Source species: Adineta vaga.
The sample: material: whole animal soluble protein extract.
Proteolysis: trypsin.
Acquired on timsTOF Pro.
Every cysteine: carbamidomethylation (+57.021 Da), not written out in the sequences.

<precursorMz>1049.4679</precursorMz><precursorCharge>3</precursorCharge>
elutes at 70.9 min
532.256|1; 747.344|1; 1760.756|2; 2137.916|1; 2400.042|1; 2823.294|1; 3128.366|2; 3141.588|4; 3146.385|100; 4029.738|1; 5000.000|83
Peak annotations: {"y4": 532.256, "y6 +SQ": 747.344, "y24": 2823.294, "b20": 2400.042, "precursor": 3146.385}
Best match: CYVM(+15.99)TIHDIGCSHSVFTEFVSQPEMR 60%
Precursor neutral mass: 3145.382 Da